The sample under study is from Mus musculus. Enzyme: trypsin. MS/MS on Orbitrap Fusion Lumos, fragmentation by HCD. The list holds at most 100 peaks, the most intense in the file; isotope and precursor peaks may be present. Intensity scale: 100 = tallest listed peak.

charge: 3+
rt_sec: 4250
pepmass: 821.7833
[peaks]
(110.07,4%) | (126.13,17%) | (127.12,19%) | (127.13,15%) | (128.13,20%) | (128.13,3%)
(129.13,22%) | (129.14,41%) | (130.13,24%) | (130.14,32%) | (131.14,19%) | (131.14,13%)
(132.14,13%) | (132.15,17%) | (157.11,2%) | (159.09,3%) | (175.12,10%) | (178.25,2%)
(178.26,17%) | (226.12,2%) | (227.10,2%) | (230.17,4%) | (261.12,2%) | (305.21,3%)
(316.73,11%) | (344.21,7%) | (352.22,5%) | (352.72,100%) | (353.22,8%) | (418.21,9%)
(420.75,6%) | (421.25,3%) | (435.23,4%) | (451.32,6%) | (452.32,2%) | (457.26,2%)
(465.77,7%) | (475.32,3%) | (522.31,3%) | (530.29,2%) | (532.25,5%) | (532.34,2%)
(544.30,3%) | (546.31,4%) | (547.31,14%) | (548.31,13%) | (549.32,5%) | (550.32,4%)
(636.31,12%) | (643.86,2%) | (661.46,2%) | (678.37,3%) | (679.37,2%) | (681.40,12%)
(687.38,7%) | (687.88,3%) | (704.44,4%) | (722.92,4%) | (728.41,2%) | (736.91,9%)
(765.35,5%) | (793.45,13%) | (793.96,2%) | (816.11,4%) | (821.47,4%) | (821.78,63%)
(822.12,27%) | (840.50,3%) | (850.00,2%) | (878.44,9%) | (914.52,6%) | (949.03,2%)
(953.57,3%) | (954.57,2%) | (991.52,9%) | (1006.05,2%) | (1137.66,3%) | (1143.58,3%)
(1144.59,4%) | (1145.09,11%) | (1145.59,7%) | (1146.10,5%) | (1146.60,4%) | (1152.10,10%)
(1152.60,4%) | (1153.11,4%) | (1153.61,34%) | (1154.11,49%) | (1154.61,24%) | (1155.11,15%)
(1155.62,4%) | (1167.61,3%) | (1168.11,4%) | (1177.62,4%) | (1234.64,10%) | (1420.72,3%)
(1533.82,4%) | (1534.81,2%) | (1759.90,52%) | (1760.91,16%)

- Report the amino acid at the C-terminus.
  R (arginine).

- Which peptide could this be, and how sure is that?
  * RK[+304.2071]DPELWGSVLLESNPYR - 0.99

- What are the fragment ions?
  b3++ (352.72), precursor+++ (821.78), y15+ (1759.90), reporter (129.14), reporter (130.14), precursor+++ iso1 (822.12), reporter (130.13), reporter (129.13), reporter (128.13), reporter (127.12), reporter (131.14), reporter (126.13), reporter (132.15), y15+ iso1 (1760.91), reporter (127.13), b11++ (793.45), reporter (131.14), reporter (132.14), y5+ (636.31), y11+ (1234.64), y1+ (175.12), b10++ (736.91), y8+ (991.52), y3-NH3+ (418.21), y7+ (878.44), b3++ iso1 (353.22), b3-NH3++ (344.21), b9++ (687.38), b5++ (465.77), b13++ (914.52), y6+ (765.35), y4-NH3+ (532.25), y13+ (1533.82), y3+ (435.23), b3+ (704.44), y10+ (1177.62), precursor-NH3+++ (816.11), reporter (128.13), y12+ (1420.72), tag ion (305.21), b9-H2O++ (678.37), b6++ (522.31), b9++ iso1 (687.88), immonium W (159.09), b10-NH3++ (728.41), b12++ (850.00), b15-H2O++ (1006.05), b8++ (643.86), int. PY (261.12), b5-NH3++ (457.26), int. PE (227.10), b11++ iso1 (793.96), y13+ iso1 (1534.81), y1-H2O+ (157.11), b14-H2O++ (949.03)

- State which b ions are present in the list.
  b3, b5, b6, b8, b9, b10, b11, b12 and b13.

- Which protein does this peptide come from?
  Clathrin heavy chain 1 (Cltc, Q68FD5), residues 950 to 967 (not unique: other genes encoding it, 1).

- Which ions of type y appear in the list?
  y1, y3, y5, y6, y7, y8, y10, y11, y12, y13 and y15.